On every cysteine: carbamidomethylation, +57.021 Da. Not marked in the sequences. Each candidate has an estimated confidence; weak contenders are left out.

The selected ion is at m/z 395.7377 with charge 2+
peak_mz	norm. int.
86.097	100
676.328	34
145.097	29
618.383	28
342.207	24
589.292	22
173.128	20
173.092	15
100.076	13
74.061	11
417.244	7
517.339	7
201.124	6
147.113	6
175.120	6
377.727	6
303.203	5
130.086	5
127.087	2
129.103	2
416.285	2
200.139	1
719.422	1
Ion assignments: {"147.113": "y1 +K", "303.203": "y3 +GV", "416.285": "y4 +L", "517.339": "y5 +T", "618.383": "y6 +T", "173.092": "b2 +AT", "129.103": "y1-H2O", "130.086": "y1-NH3", "145.097": "a2", "74.061": "immonium T", "86.097": "immonium L/I"}
Possible sequences:
* ATTTLGVK [99%]
Modifications: none
Formula: C34H63N9O12
Error: +1.6 ppm
Explained intensity: 59%
Cleavages seen: 5 of 7
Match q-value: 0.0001
From protein: Bifunctional protein PutA (putA, Q88D80)
Residues: 2-9
Organism: Pseudomonas putida
Precursor neutral mass: 789.461 Da

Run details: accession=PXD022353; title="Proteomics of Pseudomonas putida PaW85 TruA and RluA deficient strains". Sample source (organism): Pseudomonas putida KT2440. Cells grown in M9 glucose + casamino acids to mid-log (OD580 ~1.0); whole-cell proteome trypsin digested; label-free LC-MS/MS on Agilent 1200 nanoLC with LTQ Orbitrap XL; MaxQuant/Perseus quantification. Enzyme: trypsin. Acquisition instrument: LTQ Orbitrap XL.